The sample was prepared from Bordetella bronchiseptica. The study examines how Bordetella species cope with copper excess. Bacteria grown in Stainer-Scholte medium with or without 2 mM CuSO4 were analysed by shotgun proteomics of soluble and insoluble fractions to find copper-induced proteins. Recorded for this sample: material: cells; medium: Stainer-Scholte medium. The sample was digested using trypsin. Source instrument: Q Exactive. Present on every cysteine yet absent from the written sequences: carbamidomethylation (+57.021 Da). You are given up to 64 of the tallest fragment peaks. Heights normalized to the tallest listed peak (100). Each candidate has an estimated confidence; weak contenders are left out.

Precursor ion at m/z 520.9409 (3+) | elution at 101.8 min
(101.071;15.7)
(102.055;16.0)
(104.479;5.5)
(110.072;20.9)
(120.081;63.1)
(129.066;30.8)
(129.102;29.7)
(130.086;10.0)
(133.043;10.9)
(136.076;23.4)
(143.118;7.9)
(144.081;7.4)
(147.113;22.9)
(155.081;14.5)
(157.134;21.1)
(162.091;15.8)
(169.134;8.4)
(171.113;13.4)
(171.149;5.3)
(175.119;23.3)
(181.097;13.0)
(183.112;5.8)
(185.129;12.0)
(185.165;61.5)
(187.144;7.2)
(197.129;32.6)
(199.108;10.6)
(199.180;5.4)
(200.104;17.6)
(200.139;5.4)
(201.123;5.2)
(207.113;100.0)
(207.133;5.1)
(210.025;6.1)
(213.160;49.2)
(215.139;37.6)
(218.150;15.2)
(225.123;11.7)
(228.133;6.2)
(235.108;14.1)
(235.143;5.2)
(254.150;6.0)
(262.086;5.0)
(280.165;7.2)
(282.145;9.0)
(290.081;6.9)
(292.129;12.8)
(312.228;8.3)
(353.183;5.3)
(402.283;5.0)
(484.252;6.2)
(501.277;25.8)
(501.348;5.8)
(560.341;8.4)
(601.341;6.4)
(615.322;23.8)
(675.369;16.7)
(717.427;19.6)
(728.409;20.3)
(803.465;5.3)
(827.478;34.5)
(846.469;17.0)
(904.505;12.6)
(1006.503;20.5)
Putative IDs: {"EIGAALCESEVVRK": "probable"}
Intensity explained: 20%
Bond coverage: 6 of 13
Protein: Succinate-semialdehyde dehydrogenase [NAD(P)+] (L490_1587, A0ABR4RCX0)
Location: 220-233
Measured neutral mass: 1559.801 Da
Order taken from the database: E1-L6, S9-E10, V12-R13
Assigned peaks:
- 102.055: a1
- 129.102: y1-H2O
- 130.086: y1-NH3
- 133.043: immonium C(cam)
- 147.113: y1
- 215.139: a2
- 225.123: b2-H2O
- 282.145: b3-H2O
- 353.183: b4-H2O
- 402.283: y3
- 501.348: y4
- 717.427: y6
- 846.469: y7
- 1006.503: y8